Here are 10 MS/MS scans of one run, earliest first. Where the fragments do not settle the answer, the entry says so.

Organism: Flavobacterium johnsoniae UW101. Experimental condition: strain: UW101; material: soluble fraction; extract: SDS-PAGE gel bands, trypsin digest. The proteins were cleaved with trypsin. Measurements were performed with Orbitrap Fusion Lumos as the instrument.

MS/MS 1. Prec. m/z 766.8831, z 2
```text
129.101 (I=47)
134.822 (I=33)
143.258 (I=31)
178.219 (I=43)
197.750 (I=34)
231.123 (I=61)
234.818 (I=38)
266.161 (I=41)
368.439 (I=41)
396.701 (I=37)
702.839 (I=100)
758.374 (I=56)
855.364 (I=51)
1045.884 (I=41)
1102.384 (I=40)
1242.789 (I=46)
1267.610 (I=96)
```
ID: KHNGIKFEESSEK
Assignment confidence: fairly confident
Share of listed intensity explained: 47%; Bond coverage: 3 of 12; Protein match: Uncharacterized protein (Fjoh_1866, A5FIS5); Stretches of unproven order: N3-K6, F7-K13
Matched peaks: {"y7+": 855.364, "y11+": 1267.610, "y12++": 702.839, "b2+": 266.161, "y1-H2O+": 129.101, "precursor-NH3++": 758.374}

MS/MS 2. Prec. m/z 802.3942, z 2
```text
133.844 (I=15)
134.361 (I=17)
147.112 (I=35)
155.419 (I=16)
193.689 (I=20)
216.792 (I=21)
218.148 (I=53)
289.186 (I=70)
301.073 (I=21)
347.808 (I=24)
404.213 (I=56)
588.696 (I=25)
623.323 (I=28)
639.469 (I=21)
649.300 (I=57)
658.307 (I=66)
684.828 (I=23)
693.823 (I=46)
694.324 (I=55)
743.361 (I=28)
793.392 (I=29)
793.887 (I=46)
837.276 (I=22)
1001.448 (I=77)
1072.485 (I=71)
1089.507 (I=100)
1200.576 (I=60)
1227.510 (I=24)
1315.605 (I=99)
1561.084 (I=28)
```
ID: GTAEIRDEEAKDAAK
Assignment confidence: confident
Share of listed intensity explained: 72%; Bond coverage: 8 of 14; Protein match: Candidate deacetylase Carbohydrate esterase family 14 (Fjoh_4717, A5FAR1); Stretches of unproven order: G1-E4, I5-D7
Matched peaks: {"y1+": 147.112, "y2+": 218.148, "y3+": 289.186, "y4+": 404.213, "y11++": 623.323, "b7+": 743.361, "b9+": 1001.448, "b10+": 1072.485, "b11+": 1200.576, "b12+": 1315.605, "b12++": 658.307, "b13++": 693.823, "b12-H2O++": 649.300, "b13-H2O++": 684.828, "precursor-H2O++": 793.392, "precursor-NH3++": 793.887, "b13++ iso1": 694.324}

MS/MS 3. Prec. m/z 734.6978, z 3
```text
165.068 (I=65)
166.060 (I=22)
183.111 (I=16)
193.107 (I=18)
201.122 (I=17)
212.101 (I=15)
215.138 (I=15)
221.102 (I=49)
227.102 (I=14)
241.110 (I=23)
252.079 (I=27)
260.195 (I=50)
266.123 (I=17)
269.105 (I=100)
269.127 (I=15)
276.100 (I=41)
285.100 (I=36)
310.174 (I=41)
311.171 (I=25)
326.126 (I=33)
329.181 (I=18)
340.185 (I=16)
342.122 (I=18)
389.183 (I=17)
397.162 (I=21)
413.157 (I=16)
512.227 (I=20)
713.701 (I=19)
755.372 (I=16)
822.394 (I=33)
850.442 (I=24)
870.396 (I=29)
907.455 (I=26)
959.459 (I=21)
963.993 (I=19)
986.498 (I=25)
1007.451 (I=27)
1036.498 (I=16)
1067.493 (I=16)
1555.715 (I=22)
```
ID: M[Oxidation]QLDEAKDRLPELEEEIK
Assignment confidence: tentative
Matched peaks: {"y2+": 260.195, "y8+": 986.498, "y15++": 907.455, "y16++": 963.993, "b2+": 276.100, "b3+": 389.183, "b2-CH4SO+": 212.101}

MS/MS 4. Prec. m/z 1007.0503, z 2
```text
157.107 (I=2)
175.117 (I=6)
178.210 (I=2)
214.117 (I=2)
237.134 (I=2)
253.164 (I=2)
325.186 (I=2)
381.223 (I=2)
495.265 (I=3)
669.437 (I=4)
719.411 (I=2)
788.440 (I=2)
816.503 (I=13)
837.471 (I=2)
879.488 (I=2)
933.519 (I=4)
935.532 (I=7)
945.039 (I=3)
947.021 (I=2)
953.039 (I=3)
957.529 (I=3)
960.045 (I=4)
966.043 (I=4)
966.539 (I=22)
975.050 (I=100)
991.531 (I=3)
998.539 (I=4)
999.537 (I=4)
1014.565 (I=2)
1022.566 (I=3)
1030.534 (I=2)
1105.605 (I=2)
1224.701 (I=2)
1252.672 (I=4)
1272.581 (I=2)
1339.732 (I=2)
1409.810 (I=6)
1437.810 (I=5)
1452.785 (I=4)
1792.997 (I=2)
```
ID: RLQVSIFM[Oxidation]SPINVHVTR
Assignment confidence: tentative
Matched peaks: {"y1+": 175.117, "y8+": 935.532, "y9+": 1022.566, "b8+": 991.531, "y1-H2O+": 157.107, "y4-NH3+": 495.265, "y10-CH4SO+": 1105.605, "y11-CH4SO+": 1252.672, "y16-CH4SO+": 1792.997, "b2-NH3+": 253.164, "b3-NH3+": 381.223, "precursor-NH3++": 998.539}

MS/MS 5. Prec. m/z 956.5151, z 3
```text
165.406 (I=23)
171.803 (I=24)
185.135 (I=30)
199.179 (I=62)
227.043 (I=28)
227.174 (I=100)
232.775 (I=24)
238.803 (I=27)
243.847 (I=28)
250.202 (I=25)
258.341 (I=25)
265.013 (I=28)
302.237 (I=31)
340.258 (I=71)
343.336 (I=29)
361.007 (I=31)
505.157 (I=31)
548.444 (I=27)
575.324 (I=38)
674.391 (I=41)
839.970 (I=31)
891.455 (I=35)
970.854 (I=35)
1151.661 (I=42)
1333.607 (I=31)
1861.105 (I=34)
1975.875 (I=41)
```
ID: LILLTC[Carbamidomethyl]SATIGAVSNSDHQLVVSGKAGR
Assignment confidence: tentative
Matched peaks: {"y6+": 575.324, "y7+": 674.391, "y11+": 1151.661, "y18++": 891.455, "b2+": 227.174, "b3+": 340.258, "a2+": 199.179}

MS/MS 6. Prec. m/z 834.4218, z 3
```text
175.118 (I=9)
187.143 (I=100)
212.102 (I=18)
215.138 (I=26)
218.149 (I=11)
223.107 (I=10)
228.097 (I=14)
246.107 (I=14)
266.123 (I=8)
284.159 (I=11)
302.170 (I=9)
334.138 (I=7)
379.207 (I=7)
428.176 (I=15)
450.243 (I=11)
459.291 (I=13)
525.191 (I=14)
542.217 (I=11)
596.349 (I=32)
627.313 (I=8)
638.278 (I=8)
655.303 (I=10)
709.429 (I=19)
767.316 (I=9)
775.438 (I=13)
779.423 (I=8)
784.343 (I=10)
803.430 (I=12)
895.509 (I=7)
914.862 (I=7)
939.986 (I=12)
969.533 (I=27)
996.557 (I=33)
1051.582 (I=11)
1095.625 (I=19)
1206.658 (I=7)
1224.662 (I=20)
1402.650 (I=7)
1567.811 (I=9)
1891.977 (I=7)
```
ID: TLSASYPNTDNLEVTWLHGAIAK
Assignment confidence: confident
Share of listed intensity explained: 69%; Bond coverage: 11 of 22; Protein match: Alpha-2-macroglobulin domain protein (Fjoh_1529, A5FJR3); Stretches of unproven order: T1-L2, A4-Y6, P7-L12, G19-I21, A22-K23
Matched peaks: {"y2+": 218.149, "y5+": 459.291, "y6+": 596.349, "y7+": 709.429, "y8+": 895.509, "y9+": 996.557, "y10+": 1095.625, "y11+": 1224.662, "y17++": 939.986, "b2+": 215.138, "b3+": 302.170, "y11-H2O+": 1206.658, "b3-H2O+": 284.159, "a2+": 187.143, "int(PN)": 212.102, "int(SAS-H2O)": 228.097, "int(SAS)": 246.107, "int(HGA)": 266.123, "int(LHGA)": 379.207, "int(PNTD)": 428.176, "int(PNTDN)": 542.217, "int(PNTDNL)": 655.303}

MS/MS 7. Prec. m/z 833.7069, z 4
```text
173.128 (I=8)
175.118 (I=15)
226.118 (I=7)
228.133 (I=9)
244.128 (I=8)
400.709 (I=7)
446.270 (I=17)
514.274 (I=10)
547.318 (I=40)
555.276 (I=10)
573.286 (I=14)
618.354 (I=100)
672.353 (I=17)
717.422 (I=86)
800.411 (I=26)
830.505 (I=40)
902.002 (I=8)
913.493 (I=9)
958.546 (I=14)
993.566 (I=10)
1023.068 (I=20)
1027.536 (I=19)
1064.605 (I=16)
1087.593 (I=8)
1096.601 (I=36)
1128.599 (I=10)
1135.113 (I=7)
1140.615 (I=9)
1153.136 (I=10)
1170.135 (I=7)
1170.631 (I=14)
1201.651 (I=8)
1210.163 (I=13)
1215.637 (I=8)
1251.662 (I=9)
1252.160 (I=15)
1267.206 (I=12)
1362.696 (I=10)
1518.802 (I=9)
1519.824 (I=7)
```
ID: VTDKEVQINIFEIKRPELDAYLVATSIAR
Assignment confidence: confident
Share of listed intensity explained: 91%; Bond coverage: 18 of 28; Protein match: Small ribosomal subunit protein uS3 (rpsC, A5FMZ4); Stretches of unproven order: V1-E5, K14-R15, P16-D19, S26-A28
Matched peaks: {"y1+": 175.118, "y4+": 446.270, "y5+": 547.318, "y6+": 618.354, "y7+": 717.422, "y8+": 830.505, "y9+": 993.566, "y10+": 1064.605, "y14+": 1518.802, "y16++": 902.002, "y17++": 958.546, "y18++": 1023.068, "y19++": 1096.601, "y20++": 1153.136, "y21++": 1210.163, "b5+": 573.286, "b6+": 672.353, "b7+": 800.411, "b7++": 400.709, "b8+": 913.493, "b9+": 1027.536, "b9++": 514.274, "b10+": 1140.615, "b20++": 1170.135, "b21++": 1251.662, "y19-H2O++": 1087.593, "y21-NH3++": 1201.651, "b5-H2O+": 555.276, "a2+": 173.128, "int(VQ)": 228.133, "int(DK)": 244.128, "b20++ iso1": 1170.631, "b21++ iso1": 1252.160}

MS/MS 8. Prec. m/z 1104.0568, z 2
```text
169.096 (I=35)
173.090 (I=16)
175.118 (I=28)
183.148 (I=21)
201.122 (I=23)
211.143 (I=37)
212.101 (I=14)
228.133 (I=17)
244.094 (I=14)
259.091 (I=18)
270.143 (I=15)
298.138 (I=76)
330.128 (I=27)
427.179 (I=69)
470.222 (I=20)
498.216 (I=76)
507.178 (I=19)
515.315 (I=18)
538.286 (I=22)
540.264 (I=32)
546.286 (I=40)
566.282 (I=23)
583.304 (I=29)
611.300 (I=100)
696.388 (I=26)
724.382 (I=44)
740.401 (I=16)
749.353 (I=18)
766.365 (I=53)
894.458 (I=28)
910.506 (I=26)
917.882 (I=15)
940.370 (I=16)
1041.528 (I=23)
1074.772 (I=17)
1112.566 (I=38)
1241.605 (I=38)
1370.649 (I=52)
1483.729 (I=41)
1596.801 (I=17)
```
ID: IPAEEALLEEAFKNNDYLK
Assignment confidence: confident
Share of listed intensity explained: 73%; Bond coverage: 11 of 18; Protein match: Sensory/regulatory protein RpfC (Fjoh_3925, A5FCZ0); Stretches of unproven order: I1-P2, A3-E5, D16-K19
Matched peaks: {"y4+": 538.286, "y6+": 766.365, "y7+": 894.458, "y8+": 1041.528, "y9+": 1112.566, "y10+": 1241.605, "y11+": 1370.649, "y12+": 1483.729, "y13+": 1596.801, "b2+": 211.143, "b5+": 540.264, "b6+": 611.300, "b7+": 724.382, "a2+": 183.148, "a6+": 583.304, "a7+": 696.388, "int(PA)": 169.096, "int(EE)": 259.091, "int(PAE)": 298.138, "int(AEE)": 330.128, "int(PAEE)": 427.179, "int(PAEEA)": 498.216, "int(NNDY)": 507.178}

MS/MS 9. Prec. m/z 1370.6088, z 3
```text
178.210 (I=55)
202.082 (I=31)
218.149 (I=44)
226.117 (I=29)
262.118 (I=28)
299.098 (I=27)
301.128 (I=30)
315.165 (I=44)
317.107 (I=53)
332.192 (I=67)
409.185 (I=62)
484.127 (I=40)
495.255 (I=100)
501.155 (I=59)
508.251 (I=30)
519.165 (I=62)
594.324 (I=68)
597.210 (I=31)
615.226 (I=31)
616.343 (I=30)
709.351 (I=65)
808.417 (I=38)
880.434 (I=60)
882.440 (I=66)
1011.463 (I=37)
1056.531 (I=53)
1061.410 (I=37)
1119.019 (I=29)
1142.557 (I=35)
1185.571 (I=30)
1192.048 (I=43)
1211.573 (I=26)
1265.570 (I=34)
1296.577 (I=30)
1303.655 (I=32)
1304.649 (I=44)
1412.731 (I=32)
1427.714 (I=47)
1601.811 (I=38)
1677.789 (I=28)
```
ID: SDNSDLENWYGNSVFFNVYSQTDNKETFVDVYNAK
Assignment confidence: fairly confident
Share of listed intensity explained: 60%; Bond coverage: 13 of 34; Protein match: T9SS C-terminal target domain-containing protein (Fjoh_3194, A5FF07); Stretches of unproven order: S1-N3, S4-D5, L6-W9, Y10-V18, Y19-D23, N24-K25, T27-F28, A34-K35
Matched peaks: {"y2+": 218.149, "y3+": 332.192, "y4+": 495.255, "y5+": 594.324, "y6+": 709.351, "y7+": 808.417, "y9+": 1056.531, "y10+": 1185.571, "y12+": 1427.714, "y17++": 1011.463, "b3+": 317.107, "b5+": 519.165, "b9+": 1061.410, "y3-NH3+": 315.165, "b3-H2O+": 299.098, "b5-H2O+": 501.155, "b6-NH3+": 615.226, "int(NS)": 202.082, "int(FN)": 262.118, "int(NW)": 301.128, "int(FFN)": 409.185, "int(VFFN)": 508.251}

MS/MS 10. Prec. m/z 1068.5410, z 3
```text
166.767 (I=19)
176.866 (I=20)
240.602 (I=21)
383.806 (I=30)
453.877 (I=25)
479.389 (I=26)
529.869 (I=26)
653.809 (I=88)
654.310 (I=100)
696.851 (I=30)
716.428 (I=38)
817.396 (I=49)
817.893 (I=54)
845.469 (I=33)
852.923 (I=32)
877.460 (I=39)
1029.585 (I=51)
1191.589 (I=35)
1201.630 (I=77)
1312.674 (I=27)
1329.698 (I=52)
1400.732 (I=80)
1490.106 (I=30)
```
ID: HTVFGHVVEGQDIVDAVAQGDALESVEIIR
Assignment confidence: fairly confident
Share of listed intensity explained: 77%; Bond coverage: 11 of 29; Protein match: Peptidyl-prolyl cis-trans isomerase (Fjoh_2191, A5FHU6); Stretches of unproven order: H1-V8, E9-Q11, I13-D15, G20-D21, A22-L23, S25-R30
Matched peaks: {"y6+": 716.428, "y7+": 845.469, "y9+": 1029.585, "y11+": 1201.630, "y12+": 1329.698, "y13+": 1400.732, "b8+": 877.460, "b11+": 1191.589, "b12++": 653.809, "b15++": 817.396, "b16++": 852.923, "y12-NH3+": 1312.674, "b12++ iso1": 654.310, "b15++ iso1": 817.893}